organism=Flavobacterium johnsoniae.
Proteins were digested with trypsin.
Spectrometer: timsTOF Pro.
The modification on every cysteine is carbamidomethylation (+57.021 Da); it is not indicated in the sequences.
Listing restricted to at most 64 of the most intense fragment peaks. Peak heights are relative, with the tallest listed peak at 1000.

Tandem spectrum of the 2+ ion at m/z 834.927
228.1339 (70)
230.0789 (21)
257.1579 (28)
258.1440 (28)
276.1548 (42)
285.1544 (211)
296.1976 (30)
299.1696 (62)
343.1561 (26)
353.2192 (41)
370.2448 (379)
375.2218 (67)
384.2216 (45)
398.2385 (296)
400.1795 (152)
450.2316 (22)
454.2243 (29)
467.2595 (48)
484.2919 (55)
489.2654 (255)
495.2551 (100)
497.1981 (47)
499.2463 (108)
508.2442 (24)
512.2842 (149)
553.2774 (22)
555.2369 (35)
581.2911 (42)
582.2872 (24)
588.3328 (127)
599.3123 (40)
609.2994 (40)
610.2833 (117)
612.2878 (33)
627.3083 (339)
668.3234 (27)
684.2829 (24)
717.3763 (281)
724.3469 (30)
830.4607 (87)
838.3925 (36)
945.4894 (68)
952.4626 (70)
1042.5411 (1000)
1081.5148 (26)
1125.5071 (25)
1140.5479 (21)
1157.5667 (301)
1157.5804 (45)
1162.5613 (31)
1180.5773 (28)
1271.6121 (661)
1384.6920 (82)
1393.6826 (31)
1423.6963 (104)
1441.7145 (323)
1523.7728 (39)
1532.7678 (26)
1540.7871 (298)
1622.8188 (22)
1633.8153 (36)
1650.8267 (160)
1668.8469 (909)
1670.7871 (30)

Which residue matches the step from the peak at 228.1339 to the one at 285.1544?
That is a gap of 57.0205, so it matches glycine (G) (residue mass 57.0215).

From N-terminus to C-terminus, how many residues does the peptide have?
16 residues in total.

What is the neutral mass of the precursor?
Multiplying (m/z − 1.00728) by 2 gives a neutral mass of 1667.839 Da.

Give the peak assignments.
276.1548 y2, 375.2218 y3, 489.2654 y4, 588.3328 y5, 717.3763 y6, 830.4607 y7, 945.4894 y8, 1042.5411 y9, 1157.5667 y10, 1271.6121 y11, 1384.6920 y12, 1441.7145 y13, 1540.7871 y14, 228.1339 b3, 285.1544 b4, 398.2385 b5, 512.2842 b6, 627.3083 b7, 952.4626 b10, 1081.5148 b11, 1180.5773 b12, 1393.6826 b14, 258.1440 y2-H2O, 1140.5479 y10-NH3, 1423.6963 y13-H2O, 495.2551 b6-NH3, 609.2994 b7-H2O, 610.2833 b7-NH3, 1162.5613 b12-H2O, 257.1579 a4, 370.2448 a5, 599.3123 a7, 1668.8469 precursor, 230.0789 internal ND, 384.2216 internal VGIN, 400.1795 internal GIND, 668.3234 internal PDIEVN

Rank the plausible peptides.
1. GAVGINDPDIEVNVEK (99%)

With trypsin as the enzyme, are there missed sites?
No missed sites.

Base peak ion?
At m/z 1042.5411 the ion is y9, which denotes the last 9 residues (PDIEVNVEK), charge 1+.

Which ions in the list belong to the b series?
b3, b4, b5, b6, b7, b10, b11, b12 and b14.